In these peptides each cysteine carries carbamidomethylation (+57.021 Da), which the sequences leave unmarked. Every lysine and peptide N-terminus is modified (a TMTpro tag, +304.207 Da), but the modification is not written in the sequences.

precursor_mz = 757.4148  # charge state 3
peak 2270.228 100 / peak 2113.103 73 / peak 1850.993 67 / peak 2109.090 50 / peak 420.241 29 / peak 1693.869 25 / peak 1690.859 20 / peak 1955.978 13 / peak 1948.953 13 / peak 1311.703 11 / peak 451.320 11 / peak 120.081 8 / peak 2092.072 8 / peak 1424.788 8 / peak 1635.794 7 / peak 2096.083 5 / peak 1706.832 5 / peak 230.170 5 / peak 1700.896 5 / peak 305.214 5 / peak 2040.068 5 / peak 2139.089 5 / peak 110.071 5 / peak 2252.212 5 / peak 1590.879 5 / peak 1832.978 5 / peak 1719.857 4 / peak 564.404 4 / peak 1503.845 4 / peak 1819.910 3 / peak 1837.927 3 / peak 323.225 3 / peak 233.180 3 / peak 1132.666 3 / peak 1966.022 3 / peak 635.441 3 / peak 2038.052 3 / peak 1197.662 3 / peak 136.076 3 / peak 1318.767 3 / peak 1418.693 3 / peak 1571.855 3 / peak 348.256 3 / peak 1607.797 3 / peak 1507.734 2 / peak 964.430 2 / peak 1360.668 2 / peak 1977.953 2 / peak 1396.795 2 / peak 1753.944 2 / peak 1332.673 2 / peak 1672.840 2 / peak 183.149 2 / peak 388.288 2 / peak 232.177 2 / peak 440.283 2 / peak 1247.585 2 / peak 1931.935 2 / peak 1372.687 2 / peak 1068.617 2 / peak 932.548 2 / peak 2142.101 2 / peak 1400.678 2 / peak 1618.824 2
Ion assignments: nothing assigned
Putative peptide: unknown
Observed mass: 2269.223 Da

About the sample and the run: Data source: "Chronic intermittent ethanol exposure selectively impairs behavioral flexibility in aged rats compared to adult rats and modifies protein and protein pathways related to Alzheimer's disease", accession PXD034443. Organism: Rattus norvegicus. Recorded for this sample: material: hippocampus; time: aged (70 weeks old at start); tmt mix: ethanol gavage and water gavage rats; fraction: 12. The peptides result from digestion with trypsin. Note that the instrument was Q Exactive HF.